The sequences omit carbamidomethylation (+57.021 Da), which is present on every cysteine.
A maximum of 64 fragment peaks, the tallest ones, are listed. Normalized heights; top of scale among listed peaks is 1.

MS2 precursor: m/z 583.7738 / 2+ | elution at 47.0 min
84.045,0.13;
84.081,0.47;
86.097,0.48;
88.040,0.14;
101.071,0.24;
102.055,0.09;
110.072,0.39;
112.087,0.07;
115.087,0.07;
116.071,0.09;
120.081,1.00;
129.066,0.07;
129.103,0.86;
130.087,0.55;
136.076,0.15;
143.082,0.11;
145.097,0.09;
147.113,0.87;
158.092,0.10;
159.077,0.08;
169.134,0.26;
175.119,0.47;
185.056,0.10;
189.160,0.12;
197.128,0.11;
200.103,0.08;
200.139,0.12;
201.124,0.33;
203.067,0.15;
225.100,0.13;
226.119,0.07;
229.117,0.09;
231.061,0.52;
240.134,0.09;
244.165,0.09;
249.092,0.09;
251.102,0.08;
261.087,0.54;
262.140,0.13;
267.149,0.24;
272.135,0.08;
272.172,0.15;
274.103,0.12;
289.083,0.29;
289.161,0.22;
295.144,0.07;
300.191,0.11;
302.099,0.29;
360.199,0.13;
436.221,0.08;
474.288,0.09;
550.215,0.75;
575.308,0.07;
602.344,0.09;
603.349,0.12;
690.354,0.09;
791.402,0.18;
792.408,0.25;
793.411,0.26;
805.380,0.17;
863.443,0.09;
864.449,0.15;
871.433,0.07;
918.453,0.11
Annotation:
imm. L/I	86.097
y1	175.119
y7	805.380
imm. D	88.040
imm. E-H2O	84.045
y8	918.453
y1-NH3	158.092
b2	249.092
y6	690.354
imm. E	102.055
imm. R-NH3	112.087
y5	575.308
Shortlist:
1. M(ox)TLDDVETAR (confidence 90%)
Bonds covered: 5 of 9 | Protein match: DUF5683 domain-containing protein (CELE_R144.11, Q95QB7) | Location: 100-109 | Measured neutral mass: 1165.533 Da

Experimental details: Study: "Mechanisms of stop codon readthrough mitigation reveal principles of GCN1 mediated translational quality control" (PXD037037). The study's record names Caenorhabditis elegans and Homo sapiens. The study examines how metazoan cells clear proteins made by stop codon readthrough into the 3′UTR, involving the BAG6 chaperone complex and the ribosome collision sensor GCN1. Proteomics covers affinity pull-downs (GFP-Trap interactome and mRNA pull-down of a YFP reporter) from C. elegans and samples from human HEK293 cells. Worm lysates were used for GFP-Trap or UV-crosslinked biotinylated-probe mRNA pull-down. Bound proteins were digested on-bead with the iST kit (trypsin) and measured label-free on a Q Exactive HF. Digestion: trypsin. The peptide ions were fragmented by HCD; the mass spectrometer was Q Exactive HF.